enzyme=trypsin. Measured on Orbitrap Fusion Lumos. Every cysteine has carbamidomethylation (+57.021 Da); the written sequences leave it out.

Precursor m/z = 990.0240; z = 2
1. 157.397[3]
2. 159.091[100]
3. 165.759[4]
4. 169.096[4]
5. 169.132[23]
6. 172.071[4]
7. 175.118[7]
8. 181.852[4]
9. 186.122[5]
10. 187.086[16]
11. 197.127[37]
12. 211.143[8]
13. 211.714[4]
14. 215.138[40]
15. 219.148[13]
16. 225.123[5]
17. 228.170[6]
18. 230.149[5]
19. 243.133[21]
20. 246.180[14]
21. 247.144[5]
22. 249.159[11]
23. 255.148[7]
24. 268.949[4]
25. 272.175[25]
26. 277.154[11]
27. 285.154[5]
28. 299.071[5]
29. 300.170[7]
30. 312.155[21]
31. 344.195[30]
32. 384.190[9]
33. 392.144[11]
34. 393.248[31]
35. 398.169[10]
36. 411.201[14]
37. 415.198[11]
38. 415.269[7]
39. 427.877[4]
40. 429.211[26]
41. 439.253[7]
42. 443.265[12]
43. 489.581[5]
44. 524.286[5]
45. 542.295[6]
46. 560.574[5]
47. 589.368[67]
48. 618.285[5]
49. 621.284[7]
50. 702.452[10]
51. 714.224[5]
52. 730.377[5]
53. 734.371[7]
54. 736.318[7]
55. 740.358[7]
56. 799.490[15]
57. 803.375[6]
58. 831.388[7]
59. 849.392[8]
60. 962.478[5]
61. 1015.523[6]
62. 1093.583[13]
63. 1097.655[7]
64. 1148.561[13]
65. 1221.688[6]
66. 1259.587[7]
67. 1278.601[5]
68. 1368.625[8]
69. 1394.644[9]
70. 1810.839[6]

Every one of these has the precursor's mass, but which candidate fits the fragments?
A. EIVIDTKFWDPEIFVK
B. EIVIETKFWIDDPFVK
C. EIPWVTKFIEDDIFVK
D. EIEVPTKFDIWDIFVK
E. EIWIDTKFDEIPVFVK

Candidate E. Match counts for b and y ions: 3 for A, 3 for B, 3 for C, 3 for D and 10 for E.

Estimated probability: 99%
Annotation:
246.180  y2+
393.248  y3+
589.368  y5+
702.452  y6+
1093.583  y9+
1221.688  y10+
243.133  b2+
429.211  b3+
542.295  b4+
1148.561  b9+
228.170  y2-H2O+
225.123  b2-H2O+
411.201  b3-H2O+
524.286  b4-H2O+
740.358  b6-H2O+
1015.523  b8-H2O+
1259.587  b10-H2O+
215.138  a2+
169.132  internal PV-CO
197.127  internal PV
211.143  internal IP
219.148  internal VF-CO
230.149  internal TK
247.144  internal VF
272.175  internal IW-CO
300.170  internal IW
344.195  internal PVF
392.144  internal FDE
415.198  internal WID
439.253  internal EIPV
443.265  internal PVFV
159.091  imm. W